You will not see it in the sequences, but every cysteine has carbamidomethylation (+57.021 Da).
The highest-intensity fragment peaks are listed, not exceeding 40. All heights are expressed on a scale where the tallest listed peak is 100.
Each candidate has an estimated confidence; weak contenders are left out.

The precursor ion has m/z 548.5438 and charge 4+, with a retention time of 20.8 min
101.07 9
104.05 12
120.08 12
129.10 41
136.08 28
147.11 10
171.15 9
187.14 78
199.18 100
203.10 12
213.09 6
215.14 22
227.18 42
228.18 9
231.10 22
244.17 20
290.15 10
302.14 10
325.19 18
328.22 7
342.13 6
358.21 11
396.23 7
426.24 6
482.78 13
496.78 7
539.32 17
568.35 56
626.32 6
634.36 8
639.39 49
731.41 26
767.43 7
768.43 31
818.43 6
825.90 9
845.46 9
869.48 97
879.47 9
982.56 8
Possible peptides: {"TLVVKPEDVYAMNPPKFDK": "90%"}
PTMs: none | Monoisotopic mass: 2190.1395 Da | Precursor mass error: +3.0 ppm | Bonds covered: 6 of 18 | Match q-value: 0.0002 | Observed mass: 2190.146 Da | Stretches of unproven order: T1-L2, V3-K5, P6-M12, P15-D18
Peak identities: 104.05 -> immonium M, 120.08 -> immonium F, 129.10 -> y1-H2O, 136.08 -> immonium Y, 147.11 -> y1, 187.14 -> a2, 215.14 -> b2, 342.13 -> int. PED, 634.36 -> y5, 731.41 -> y6, 825.90 -> y14^2, 845.46 -> y7

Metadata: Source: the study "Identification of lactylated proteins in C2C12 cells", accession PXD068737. Sample organism: Mus musculus. C2C12 cells treated with 50 mM lactate; lysates immunoprecipitated with anti-lactyl antibody; LC-MS/MS on Orbitrap Exploris 480. Conditions of this sample: strain: C2C12; material: cells; treatment: lactate; dose: 50 mM; extract: anti-lactyl-lysine immunoprecipitation. The digesting enzyme was trypsin. Instrument: Orbitrap Exploris 480 (fragmentation by HCD).